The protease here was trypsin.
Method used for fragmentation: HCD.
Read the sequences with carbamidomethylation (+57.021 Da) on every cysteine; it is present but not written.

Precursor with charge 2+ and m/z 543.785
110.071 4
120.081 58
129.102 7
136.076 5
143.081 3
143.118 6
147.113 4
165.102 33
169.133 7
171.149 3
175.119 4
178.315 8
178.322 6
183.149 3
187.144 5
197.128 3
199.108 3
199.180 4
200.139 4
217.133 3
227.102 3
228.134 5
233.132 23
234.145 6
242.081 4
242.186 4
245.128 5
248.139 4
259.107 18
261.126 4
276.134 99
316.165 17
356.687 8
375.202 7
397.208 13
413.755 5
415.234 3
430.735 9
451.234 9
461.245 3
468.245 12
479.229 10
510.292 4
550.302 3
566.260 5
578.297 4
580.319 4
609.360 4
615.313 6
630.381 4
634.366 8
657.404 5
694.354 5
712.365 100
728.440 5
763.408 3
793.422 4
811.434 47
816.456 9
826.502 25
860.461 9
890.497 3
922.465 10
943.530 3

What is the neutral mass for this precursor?
First m/z − 1.00728, then × 2: 1085.555 Da.

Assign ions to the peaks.
120.081 is imm. F | 129.102 is y1-H2O | 136.076 is imm. Y | 147.113 is y1 | 169.133 is VP-CO internal | 197.128 is VP internal | 200.139 is QV-CO internal | 217.133 is PF-CO internal | 228.134 is QV internal | 234.145 is y2 | 245.128 is PF internal | 248.139 is a2 | 259.107 is b2-NH3 | 276.134 is b2 | 316.165 is PFA internal | 356.687 is y6^2 | 375.202 is b3 | 397.208 is y3 | 415.234 is VPFA internal | 461.245 is y8-H2O^2 | 468.245 is y4 | 479.229 is PFAY internal | 566.260 is PFAYS internal | 615.313 is y5 | 694.354 is y6-H2O | 712.365 is y6 | 793.422 is y7-H2O | 811.434 is y7 | 922.465 is y8-NH3

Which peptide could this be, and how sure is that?
FQVPFAYSK
Match probability: 0.99